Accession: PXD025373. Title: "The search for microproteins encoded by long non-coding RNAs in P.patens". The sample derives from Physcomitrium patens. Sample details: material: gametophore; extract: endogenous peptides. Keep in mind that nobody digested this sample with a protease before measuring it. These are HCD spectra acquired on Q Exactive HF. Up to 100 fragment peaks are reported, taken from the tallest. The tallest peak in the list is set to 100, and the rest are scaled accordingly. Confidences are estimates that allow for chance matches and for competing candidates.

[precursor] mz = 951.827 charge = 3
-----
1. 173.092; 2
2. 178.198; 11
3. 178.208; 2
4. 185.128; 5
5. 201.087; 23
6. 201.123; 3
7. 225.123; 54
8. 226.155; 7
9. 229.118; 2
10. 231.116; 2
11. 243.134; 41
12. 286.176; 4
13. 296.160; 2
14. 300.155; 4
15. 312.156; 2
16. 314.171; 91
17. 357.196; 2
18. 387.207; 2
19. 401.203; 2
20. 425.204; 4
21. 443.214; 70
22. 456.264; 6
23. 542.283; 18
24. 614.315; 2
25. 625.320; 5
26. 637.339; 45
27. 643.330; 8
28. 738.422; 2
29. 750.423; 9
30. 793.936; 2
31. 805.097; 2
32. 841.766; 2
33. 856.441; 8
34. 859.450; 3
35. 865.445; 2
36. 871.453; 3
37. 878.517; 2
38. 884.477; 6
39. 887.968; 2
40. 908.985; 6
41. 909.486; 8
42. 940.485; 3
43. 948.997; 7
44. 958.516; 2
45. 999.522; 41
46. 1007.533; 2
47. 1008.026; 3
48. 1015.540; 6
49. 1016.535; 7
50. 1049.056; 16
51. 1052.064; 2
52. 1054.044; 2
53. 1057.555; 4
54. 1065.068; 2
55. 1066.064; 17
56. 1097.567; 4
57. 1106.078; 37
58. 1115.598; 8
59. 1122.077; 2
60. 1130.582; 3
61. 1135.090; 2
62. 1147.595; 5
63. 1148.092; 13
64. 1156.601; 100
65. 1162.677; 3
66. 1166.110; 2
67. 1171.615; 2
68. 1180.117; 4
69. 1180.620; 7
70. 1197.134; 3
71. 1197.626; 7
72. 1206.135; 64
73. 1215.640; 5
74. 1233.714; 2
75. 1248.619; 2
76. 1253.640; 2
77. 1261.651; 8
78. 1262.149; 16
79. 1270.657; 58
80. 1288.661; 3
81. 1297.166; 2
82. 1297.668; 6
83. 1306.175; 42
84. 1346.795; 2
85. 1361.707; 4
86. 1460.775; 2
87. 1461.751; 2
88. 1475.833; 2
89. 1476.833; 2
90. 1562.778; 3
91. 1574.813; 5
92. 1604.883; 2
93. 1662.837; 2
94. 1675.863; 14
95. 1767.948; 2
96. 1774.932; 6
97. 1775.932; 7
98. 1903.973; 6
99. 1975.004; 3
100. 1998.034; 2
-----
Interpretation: (+42.01)-SIAEVTNVTEYEELARQKLPKMVY
Estimated confidence: 99%
Modifications: acetylation on the N-terminus
Share of listed intensity explained: 82%
Bond coverage: 17 of 23
Measured neutral mass: 2852.459 Da
Residues whose order the peaks leave open: S1-I2, R16-Q17, P20-Y24
What each peak is:
ion	m/z
y5	637.339
y6	750.423
y7	878.517
y9	1162.677
y10	1233.714
y11	1346.795
y12	1475.833
y12^2	738.422
y13	1604.883
y14	1767.948
y14^2	884.477
y15^2	948.997
y16	1998.034
y16^2	999.522
y17^2	1049.056
y18^2	1106.078
y19^2	1156.601
y20^2	1206.135
y21^2	1270.657
y22^2	1306.175
b2	243.134
b3	314.171
b4	443.214
b5	542.283
b6	643.330
b8	856.441
y13-H2O^2	793.936
y15-NH3^2	940.485
y18-NH3^2	1097.567
y19-H2O^2	1147.595
y19-NH3^2	1148.092
y20-H2O^2	1197.134
y20-NH3^2	1197.626
y21-H2O^2	1261.651
y21-NH3^2	1262.149
y22-H2O^2	1297.166
y22-NH3^2	1297.668
b2-H2O	225.123
b3-H2O	296.160
b4-H2O	425.204
b6-H2O	625.320
a3	286.176
int AE-CO	173.092
int IA	185.128
int AE	201.087
int VT	201.123
int PK	226.155
int EV	229.118
int MV	231.116
int AEV	300.155
int PKM	357.196
int AEVT	401.203
int PKMV	456.264
y12 M+1	1476.833